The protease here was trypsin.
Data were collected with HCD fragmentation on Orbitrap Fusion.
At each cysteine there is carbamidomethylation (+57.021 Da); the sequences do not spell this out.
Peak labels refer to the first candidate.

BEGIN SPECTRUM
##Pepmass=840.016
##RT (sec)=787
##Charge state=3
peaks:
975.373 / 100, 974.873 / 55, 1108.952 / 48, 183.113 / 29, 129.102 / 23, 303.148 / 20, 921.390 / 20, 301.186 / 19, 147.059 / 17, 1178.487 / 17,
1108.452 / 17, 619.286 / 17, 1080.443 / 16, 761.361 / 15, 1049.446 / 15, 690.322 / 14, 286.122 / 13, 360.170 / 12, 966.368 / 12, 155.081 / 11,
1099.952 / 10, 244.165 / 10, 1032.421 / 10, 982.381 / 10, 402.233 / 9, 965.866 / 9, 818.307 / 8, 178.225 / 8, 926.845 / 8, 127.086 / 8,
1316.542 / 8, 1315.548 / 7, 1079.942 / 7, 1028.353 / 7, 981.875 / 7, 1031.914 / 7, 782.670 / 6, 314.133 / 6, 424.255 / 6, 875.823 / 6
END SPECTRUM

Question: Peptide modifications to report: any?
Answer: Yes; methylation on K2.

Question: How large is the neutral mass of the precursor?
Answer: 2517.026 Da, i.e. (m/z − 1.00728) × 3.

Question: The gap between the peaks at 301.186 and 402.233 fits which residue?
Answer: The interval measures 101.047 and matches threonine (T), residue mass 101.048.

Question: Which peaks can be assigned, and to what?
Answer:
244.165,y(2)
301.186,y(3)
402.233,y(4)
619.286,y(6)
690.322,y(7)
761.361,y(8)
921.390,y(9)
1049.446,y(10)
1178.487,y(11)
1315.548,y(12)
818.307,y(14)^2
875.823,y(15)^2
974.873,y(17)^2
1079.942,y(19)^2
1108.452,y(20)^2
303.148,b(2)
360.170,b(3)
129.102,y(1)-18
1032.421,y(10)-17
965.866,y(17)-18^2
286.122,b(2)-17
127.086,internal GP-28
155.081,internal GP
314.133,internal PTD
966.368,y(17)-18^2 isotope
975.373,y(17)^2 isotope
1080.443,y(19)^2 isotope
1316.542,y(12) isotope

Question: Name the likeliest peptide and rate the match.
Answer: CK(me)GPLPTDCCHEQCAAGCTGPK (confidence 90%)

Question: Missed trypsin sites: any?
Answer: It has none.

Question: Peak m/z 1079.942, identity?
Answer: mz=1079.942; ion=y(19)^2; description=the last 19 residues (PLPTDCCHEQCAAGCTGPK), charge 2+

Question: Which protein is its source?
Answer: Receptor tyrosine-protein kinase erbB-2 (ERBB2, P04626), residues 227 to 248.

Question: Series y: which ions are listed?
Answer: y2, y3, y4, y6, y7, y8, y9, y10, y11, y12, y14, y15, y17, y19 and y20.